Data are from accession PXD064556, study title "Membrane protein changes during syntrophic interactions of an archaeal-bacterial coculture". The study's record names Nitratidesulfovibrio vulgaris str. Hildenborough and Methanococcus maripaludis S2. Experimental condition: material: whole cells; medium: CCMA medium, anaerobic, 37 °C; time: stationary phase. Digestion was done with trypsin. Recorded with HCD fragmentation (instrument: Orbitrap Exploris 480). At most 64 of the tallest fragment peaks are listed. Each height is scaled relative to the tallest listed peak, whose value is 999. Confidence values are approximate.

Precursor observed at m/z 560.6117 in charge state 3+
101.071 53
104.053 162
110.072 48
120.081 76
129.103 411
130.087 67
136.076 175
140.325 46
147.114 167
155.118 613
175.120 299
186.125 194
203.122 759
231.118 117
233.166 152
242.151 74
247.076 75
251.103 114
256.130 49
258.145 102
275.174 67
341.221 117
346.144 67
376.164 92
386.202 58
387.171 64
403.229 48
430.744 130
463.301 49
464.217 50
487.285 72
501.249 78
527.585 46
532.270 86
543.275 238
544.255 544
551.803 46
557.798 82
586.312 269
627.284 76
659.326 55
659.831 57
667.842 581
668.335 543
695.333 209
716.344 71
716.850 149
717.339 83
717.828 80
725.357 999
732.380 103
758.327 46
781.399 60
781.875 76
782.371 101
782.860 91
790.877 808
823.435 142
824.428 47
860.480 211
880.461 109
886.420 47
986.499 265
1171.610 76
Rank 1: VMDYGKYKYEQQK
Estimated probability: 99%
Other possibilities: none found
Modifications: none; Chemical formula: C76H114N18O23S; Calculated mass: 1678.8025 Da; Share of listed intensity explained: 60%; Bonds covered: 12 of 12; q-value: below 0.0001; Species: Nitratidesulfovibrio vulgaris; Precursor neutral mass: 1678.813 Da
Marked peaks:
101.071 53 imm(Q)
104.053 162 imm(M)
110.072 48 unknown
120.081 76 unknown
129.103 411 y1-H2O
130.087 67 y1-NH3
136.076 175 imm(Y)
140.325 46 unknown
147.114 167 y1
155.118 613 unknown
175.120 299 unknown
186.125 194 internal GK
203.122 759 a2
231.118 117 b2
233.166 152 unknown
242.151 74 unknown
247.076 75 internal MD
251.103 114 unknown
256.130 49 unknown
258.145 102 y2-NH3
275.174 67 y2
341.221 117 unknown
346.144 67 b3
376.164 92 unknown
386.202 58 y3-NH3
387.171 64 unknown
403.229 48 y3
430.744 130 unknown
463.301 49 unknown
464.217 50 internal DYGK
487.285 72 unknown
501.249 78 unknown
527.585 46 y12 3+
532.270 86 y4
543.275 238 unknown
544.255 544 unknown
551.803 46 unknown
557.798 82 y8 2+
586.312 269 y9 2+
627.284 76 unknown
659.326 55 y10-NH3 2+
659.831 57 y10-NH3 2+ isotope
667.842 581 y10 2+
668.335 543 unknown
695.333 209 y5
716.344 71 y11-H2O 2+
716.850 149 y11-NH3 2+
717.339 83 unknown
717.828 80 unknown
725.357 999 y11 2+
732.380 103 unknown
758.327 46 unknown
781.399 60 unknown
781.875 76 y12-H2O 2+
782.371 101 y12-NH3 2+
782.860 91 unknown
790.877 808 y12 2+
823.435 142 y6
824.428 47 unknown
860.480 211 unknown
880.461 109 unknown
886.420 47 unknown
986.499 265 y7
1171.610 76 y9